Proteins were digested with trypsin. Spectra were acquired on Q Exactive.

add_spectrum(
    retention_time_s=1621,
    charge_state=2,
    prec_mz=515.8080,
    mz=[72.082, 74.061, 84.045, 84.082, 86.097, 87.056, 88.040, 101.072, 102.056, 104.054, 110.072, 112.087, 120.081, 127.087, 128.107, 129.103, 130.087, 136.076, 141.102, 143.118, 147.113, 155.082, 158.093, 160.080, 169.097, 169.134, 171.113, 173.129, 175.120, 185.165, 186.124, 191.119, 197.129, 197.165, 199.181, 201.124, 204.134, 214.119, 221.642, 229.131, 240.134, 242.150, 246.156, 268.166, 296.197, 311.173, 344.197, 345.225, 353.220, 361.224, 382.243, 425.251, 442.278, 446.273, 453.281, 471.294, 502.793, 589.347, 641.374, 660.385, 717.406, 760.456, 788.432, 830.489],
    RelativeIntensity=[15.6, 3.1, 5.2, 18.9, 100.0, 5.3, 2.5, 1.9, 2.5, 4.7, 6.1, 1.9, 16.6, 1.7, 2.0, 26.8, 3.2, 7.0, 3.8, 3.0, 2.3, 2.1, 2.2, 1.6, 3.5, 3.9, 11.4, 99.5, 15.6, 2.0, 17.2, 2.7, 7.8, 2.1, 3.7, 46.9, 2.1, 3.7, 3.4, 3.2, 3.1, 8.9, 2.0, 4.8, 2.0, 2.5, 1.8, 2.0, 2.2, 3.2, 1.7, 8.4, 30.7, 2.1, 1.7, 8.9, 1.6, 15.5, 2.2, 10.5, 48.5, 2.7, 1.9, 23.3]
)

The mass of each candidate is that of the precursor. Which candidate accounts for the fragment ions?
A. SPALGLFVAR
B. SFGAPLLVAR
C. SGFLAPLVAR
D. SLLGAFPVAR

Option D: SLLGAFPVAR. Tally of matched b and y ions: 3 for A, 3 for B, 3 for C and 9 for D.

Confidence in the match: 99%
Peak annotations: 175.120 [y1]; 246.156 [y2]; 345.225 [y3]; 442.278 [y4]; 589.347 [y5]; 660.385 [y6]; 717.406 [y7]; 830.489 [y8]; 201.124 [b2]; 158.093 [y1-17]; 229.131 [y2-17]; 425.251 [y4-17]; 296.197 [b3-18]; 353.220 [b4-18]; 173.129 [a2]; 143.118 [int(LG-28)]; 169.134 [int(PV-28)]; 171.113 [int(LG)]; 197.129 [int(PV)]; 242.150 [int(LGA)]; 268.166 [int(PVA)]; 344.197 [int(FPV)]; 72.082 [Imm-V]; 86.097 [Imm-L/I]; 112.087 [Imm-R-17]; 120.081 [Imm-F]